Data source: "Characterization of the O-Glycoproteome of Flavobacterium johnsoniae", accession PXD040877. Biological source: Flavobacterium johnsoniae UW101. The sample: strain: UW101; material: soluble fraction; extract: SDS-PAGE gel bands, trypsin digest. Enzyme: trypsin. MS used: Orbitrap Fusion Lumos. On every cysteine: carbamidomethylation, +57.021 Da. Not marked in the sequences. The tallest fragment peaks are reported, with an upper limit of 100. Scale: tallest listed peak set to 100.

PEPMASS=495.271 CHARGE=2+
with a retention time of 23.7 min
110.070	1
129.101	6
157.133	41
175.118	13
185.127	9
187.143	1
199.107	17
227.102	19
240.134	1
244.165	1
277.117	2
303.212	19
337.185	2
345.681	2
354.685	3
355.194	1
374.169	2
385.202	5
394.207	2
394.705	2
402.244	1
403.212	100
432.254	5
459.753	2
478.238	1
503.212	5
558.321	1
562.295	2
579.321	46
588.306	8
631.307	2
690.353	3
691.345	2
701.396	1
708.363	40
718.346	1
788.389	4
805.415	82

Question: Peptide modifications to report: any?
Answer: No, none.

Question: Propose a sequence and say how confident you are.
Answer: ALPEFEKR
Confidence: 99%
Other contenders: none close

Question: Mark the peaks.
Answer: a_2+ at 157.133 | y_1+ at 175.118 | b_2+ at 185.127 | PE-CO internal at 199.107 | PE internal at 227.102 | EF internal at 277.117 | y_2+ at 303.212 | y_5-H2O++ at 345.681 | y_5++ at 354.685 | PEF internal at 374.169 | y_6-H2O++ at 394.207 | y_6++ at 403.212 | y_3+ at 432.254 | y_7++ at 459.753 | PEFE internal at 503.212 | y_4-NH3+ at 562.295 | y_4+ at 579.321 | PEFEK internal at 631.307 | y_5-H2O+ at 690.353 | y_5+ at 708.363 | y_6-NH3+ at 788.389 | y_6+ at 805.415

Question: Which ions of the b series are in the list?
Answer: b2.

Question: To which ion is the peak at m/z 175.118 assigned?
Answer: Assignment for m/z 175.118: y_1+, i.e. the last residue (R), charge 1+.

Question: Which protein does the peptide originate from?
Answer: Thioredoxin peroxidase (Fjoh_2117, A5FI28), residues 61 to 68.